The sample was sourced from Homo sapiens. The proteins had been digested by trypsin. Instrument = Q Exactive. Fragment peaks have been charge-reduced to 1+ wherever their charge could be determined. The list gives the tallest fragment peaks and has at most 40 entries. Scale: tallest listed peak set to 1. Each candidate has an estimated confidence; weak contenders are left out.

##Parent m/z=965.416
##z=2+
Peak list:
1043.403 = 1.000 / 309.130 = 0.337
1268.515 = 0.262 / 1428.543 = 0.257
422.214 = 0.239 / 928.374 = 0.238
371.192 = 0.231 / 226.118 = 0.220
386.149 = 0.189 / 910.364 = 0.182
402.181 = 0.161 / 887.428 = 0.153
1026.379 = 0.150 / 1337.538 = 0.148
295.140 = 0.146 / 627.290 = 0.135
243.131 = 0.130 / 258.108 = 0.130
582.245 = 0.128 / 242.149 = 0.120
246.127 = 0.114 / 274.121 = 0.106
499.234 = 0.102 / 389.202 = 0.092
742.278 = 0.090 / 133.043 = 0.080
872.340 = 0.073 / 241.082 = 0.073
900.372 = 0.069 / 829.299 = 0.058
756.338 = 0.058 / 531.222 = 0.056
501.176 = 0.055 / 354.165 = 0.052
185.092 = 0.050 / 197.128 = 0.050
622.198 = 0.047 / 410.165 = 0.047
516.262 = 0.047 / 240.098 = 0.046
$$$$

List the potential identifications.
NGHIC[Carbamidomethyl]C[Carbamidomethyl]SVDPQC[Carbamidomethyl]LQEL 0.99

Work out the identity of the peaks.
y3 at 389.202, y7 at 887.428, b3 at 309.130, b4 at 422.214, b5 at 582.245, b6 at 742.278, b7 at 829.299, b8 at 928.374, b9 at 1043.403, b11 at 1268.515, b12 at 1428.543, y2-H2O at 243.131, y3-H2O at 371.192, b8-H2O at 910.364, b9-NH3 at 1026.379, internal-PQ at 226.118, internal-QE-H2O at 240.098, internal-LQ at 242.149, internal-IC[Carbamidomethyl]-CO at 246.127, internal-QE at 258.108, internal-IC[Carbamidomethyl] at 274.121, internal-PQC[Carbamidomethyl] at 386.149, internal-QC[Carbamidomethyl]L at 402.181, internal-PQC[Carbamidomethyl]L at 499.234, internal-DPQC[Carbamidomethyl] at 501.176, internal-C[Carbamidomethyl]LQE at 531.222, internal-PQC[Carbamidomethyl]LQ at 627.290, internal-PQC[Carbamidomethyl]LQE at 756.338, imm C(cam) at 133.043